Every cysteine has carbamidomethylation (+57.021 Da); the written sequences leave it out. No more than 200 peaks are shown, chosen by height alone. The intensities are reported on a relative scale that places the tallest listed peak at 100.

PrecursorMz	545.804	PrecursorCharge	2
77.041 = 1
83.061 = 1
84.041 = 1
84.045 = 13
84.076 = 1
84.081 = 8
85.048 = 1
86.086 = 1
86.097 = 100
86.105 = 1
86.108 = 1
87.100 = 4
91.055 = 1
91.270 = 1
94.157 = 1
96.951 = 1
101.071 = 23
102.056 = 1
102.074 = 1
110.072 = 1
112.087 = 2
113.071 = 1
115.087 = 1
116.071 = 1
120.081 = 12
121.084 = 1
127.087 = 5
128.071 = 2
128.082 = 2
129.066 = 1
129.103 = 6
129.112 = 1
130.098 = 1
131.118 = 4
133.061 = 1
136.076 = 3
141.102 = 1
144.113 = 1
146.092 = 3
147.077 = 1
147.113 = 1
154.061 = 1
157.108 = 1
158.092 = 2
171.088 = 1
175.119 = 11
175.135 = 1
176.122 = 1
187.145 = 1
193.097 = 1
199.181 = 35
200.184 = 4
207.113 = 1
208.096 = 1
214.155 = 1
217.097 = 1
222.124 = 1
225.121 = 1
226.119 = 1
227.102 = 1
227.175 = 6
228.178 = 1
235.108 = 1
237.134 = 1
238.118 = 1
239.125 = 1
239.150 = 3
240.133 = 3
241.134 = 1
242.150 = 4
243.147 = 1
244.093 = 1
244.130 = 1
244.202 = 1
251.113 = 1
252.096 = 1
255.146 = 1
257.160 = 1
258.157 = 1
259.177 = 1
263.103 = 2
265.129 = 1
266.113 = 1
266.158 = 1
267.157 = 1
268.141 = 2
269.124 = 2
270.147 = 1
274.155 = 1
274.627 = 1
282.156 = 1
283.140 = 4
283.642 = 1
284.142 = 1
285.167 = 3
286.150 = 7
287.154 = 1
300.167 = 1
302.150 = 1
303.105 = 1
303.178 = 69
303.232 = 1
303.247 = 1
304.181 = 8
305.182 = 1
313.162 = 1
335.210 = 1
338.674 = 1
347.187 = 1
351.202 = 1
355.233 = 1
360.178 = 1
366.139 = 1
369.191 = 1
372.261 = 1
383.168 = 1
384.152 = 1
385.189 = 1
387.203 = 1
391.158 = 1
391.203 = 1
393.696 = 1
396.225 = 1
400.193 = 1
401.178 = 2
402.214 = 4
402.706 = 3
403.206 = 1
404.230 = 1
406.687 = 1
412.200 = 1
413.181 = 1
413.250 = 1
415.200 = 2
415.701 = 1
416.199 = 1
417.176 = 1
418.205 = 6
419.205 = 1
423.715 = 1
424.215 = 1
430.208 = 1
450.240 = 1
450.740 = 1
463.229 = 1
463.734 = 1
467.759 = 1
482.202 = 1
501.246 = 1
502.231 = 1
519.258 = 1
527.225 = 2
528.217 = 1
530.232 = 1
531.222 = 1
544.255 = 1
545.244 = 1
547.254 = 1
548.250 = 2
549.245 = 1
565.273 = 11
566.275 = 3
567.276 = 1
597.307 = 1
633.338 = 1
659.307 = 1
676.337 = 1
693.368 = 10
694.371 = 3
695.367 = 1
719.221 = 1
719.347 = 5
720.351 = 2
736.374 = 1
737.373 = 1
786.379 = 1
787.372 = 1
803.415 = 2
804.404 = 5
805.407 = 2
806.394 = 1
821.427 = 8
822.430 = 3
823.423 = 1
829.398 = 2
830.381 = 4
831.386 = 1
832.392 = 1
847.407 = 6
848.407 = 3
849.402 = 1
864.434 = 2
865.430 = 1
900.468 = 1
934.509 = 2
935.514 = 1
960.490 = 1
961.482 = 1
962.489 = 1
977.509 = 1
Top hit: LLQK(+43.01)FDQR
ID confidence: 0.65
Could also be: (+43.01)-LLQKFDQR (0.25)
Fragment assignments (best match): y(1) (175.119), y(2) (303.178), y(3) (418.205), y(4) (565.273), y(4)^2 (283.140), y(5) (736.374), y(6) (864.434), y(7) (977.509), b(2) (227.175), b(3) (355.233), y(1)-H2O (157.108), y(1)-NH3 (158.092), y(2)-H2O (285.167), y(2)-NH3 (286.150), y(3)-H2O (400.193), y(3)-NH3 (401.178), y(4)-NH3 (548.250), y(4)-NH3^2 (274.627), y(5)-NH3 (719.347), y(5)-NH3^2 (360.178), y(6)-NH3 (847.407), y(6)-H2O^2 (423.715), y(7)-NH3 (960.490), a(2) (199.181), int(LQ-CO) (214.155), int(FD-CO) (235.108), int(LQ) (242.150), int(DQ) (244.093), int(FD) (263.103), int(QK(+43.01)) (300.167), int(LQK(+43.01)) (413.250), immonium Q-NH3 (84.045), immonium L/I (86.097), immonium Q (101.071), immonium R-NH3 (112.087), immonium F (120.081), immonium R (129.112), immonium Q-NH3 isotope (85.048), immonium L/I isotope (87.100), immonium Q isotope (102.074), immonium F isotope (121.084), y(1) isotope (176.122), a(2) isotope (200.184), b(2) isotope (228.178), y(4)^2 isotope (283.642), y(2)-NH3 isotope (287.154), y(2) isotope (304.181), y(2) 2nd isotope (305.182), y(3) isotope (419.205), y(6)-H2O^2 isotope (424.215), y(4) isotope (566.275), y(4) 2nd isotope (567.276), y(5)-NH3 isotope (720.351), y(5) isotope (737.373), y(6)-NH3 isotope (848.407)

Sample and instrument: Proteins were subjected to digestion with trypsin. Fragmentation was carried out by HCD.